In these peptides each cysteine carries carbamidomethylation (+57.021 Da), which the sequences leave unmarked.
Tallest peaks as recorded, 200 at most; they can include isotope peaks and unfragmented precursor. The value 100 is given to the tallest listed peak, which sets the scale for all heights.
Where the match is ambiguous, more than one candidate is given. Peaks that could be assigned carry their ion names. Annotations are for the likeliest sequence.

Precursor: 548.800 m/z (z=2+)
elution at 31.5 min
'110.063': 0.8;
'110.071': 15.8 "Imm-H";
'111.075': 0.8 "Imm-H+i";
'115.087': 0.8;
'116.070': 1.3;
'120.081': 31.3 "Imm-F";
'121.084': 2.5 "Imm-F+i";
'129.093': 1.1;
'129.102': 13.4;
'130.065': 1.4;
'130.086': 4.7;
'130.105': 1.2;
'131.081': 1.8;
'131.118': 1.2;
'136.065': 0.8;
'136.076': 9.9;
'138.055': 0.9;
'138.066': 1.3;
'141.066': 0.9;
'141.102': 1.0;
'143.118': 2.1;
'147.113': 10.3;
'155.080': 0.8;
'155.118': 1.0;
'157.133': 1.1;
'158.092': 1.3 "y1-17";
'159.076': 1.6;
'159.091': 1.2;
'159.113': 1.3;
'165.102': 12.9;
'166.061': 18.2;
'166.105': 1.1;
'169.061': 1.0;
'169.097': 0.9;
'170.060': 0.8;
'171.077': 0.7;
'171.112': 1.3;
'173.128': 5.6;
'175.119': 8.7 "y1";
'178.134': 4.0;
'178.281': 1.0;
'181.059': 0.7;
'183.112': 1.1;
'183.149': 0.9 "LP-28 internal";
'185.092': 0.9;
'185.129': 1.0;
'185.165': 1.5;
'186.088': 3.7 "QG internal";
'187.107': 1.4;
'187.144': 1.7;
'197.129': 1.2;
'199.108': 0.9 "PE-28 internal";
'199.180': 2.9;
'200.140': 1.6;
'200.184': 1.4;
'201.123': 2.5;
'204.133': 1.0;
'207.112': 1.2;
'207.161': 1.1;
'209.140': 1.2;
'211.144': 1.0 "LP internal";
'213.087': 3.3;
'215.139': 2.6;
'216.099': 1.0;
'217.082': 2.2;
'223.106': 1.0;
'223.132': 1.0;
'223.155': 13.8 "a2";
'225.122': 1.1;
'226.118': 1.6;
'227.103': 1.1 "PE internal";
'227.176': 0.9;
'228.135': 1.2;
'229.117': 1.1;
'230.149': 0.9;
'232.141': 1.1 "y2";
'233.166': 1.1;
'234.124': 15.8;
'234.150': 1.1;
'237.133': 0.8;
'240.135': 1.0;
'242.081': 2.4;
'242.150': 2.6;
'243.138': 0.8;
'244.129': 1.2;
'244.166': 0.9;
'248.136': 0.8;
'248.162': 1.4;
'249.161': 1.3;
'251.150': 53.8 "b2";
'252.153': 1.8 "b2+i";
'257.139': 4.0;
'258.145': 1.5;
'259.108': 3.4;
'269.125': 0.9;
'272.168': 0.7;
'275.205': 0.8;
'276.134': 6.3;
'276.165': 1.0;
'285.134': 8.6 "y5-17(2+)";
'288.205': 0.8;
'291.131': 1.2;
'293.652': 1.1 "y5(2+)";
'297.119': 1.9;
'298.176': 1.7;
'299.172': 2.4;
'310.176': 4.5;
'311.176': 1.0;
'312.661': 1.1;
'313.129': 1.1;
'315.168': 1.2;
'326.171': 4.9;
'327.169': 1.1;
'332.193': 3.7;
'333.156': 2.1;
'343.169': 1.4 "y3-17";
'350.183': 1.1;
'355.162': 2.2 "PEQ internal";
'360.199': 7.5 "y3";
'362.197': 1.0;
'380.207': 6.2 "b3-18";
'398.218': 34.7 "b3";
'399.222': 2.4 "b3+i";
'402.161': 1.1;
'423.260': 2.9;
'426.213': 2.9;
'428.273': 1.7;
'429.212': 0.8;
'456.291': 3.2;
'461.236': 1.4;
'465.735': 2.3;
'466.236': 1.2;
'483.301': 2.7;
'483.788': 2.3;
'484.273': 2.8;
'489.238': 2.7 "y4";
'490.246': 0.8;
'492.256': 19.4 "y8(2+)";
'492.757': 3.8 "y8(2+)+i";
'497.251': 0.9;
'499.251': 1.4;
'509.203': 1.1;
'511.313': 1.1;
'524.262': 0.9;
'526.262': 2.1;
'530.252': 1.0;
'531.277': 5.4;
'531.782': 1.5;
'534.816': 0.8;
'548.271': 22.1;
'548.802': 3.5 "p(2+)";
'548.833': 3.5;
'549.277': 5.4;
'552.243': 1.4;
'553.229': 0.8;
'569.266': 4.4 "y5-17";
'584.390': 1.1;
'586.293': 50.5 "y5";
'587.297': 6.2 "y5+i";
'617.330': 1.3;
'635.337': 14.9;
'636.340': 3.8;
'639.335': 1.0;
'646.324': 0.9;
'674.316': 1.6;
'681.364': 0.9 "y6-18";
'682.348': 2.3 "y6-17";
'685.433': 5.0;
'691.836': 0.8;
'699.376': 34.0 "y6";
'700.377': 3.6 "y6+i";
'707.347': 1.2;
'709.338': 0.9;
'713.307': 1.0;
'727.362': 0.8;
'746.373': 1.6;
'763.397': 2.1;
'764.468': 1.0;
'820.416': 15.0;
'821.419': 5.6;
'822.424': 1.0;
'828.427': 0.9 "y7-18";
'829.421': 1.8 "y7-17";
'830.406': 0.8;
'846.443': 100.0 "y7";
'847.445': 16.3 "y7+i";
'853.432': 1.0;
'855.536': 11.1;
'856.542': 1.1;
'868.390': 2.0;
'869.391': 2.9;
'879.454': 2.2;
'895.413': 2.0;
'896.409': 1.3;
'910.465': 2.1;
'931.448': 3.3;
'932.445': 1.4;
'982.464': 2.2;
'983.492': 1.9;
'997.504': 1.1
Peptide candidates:
* LHFLPEQGR | confident, 99%
Elemental formula: C50H77N15O13; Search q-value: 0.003; Observed mass: 1095.585 Da; Specificity: one end was not made by the enzyme; Order taken from the database: none

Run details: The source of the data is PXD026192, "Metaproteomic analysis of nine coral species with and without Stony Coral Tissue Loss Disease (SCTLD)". Conditions of this sample: organism: Meandrina meandrites; material: coral nubbin (tissue with skeleton). Digestion enzyme: trypsin. MS/MS acquired on Orbitrap Fusion Lumos.